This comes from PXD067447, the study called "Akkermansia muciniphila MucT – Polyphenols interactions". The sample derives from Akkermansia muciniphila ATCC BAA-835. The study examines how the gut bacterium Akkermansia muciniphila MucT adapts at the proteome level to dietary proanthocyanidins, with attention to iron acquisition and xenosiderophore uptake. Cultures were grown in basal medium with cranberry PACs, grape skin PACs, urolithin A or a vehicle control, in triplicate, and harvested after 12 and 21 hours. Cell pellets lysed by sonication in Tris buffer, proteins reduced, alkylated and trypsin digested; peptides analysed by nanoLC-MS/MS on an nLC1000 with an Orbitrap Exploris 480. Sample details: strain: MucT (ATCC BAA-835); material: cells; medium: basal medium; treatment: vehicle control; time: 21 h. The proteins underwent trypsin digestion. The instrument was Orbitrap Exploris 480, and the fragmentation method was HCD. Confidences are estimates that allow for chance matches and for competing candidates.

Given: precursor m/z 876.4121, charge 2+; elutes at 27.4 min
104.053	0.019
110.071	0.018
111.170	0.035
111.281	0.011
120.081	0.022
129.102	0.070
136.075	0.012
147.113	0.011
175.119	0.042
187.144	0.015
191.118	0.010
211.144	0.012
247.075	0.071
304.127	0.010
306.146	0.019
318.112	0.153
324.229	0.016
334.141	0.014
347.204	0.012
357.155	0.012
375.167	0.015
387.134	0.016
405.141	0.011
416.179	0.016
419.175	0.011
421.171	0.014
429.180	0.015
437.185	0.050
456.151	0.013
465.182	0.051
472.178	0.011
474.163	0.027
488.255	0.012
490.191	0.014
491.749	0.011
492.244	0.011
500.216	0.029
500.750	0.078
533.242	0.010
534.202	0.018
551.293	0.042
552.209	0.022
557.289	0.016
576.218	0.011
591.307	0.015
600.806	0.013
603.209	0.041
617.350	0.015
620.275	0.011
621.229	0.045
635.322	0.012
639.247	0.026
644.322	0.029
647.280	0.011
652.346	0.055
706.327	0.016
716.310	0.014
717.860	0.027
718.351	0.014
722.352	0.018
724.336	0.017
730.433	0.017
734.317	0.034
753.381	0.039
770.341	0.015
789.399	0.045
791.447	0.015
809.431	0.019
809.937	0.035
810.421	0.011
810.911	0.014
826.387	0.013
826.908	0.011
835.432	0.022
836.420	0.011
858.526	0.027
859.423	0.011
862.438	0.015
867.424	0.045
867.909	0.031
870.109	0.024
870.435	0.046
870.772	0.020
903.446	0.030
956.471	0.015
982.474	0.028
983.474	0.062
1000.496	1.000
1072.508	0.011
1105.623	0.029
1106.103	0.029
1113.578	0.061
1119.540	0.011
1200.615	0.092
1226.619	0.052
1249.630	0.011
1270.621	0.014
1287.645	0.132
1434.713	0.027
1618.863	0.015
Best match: MDAFSSIPNHTGFTAR
Match confidence: 0.99
Theoretical neutral mass: 1750.8097 Da | Mass error: -0.0 ppm | Explained intensity: 69% | Cleavages seen: 12 of 15 | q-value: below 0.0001 | Protein: Cupin 2 conserved barrel domain protein (Amuc_1030, B2UQX1) | Organism: Akkermansia muciniphila | Stretches of unproven order: M1-D2, G12-F13, T14-A15
Annotated peaks: 175.119 is y1, 347.204 is y3, 551.293 is y5, 652.346 is y6, 789.399 is y7, 903.446 is y8, 1000.496 is y9, 500.750 is y9 2+, 1113.578 is y10, 557.289 is y10 2+, 1200.615 is y11, 600.806 is y11 2+, 1287.645 is y12, 644.322 is y12 2+, 1434.713 is y13, 717.860 is y13 2+, 753.381 is y14 2+, 247.075 is b2, 318.112 is b3, 465.182 is b4, 552.209 is b5, 639.247 is b6, 635.322 is y6-NH3, 982.474 is y9-H2O, 983.474 is y9-NH3, 491.749 is y9-H2O 2+, 492.244 is y9-NH3 2+, 1270.621 is y12-NH3, 534.202 is b5-H2O, 621.229 is b6-H2O, 734.317 is b7-H2O, 437.185 is a4, 867.909 is precursor-NH3 2+, 211.144 is internal IP, 306.146 is internal AFS, 334.141 is internal DAF, 421.171 is internal DAFS, 104.053 is imm M, 110.071 is imm H, 120.081 is imm F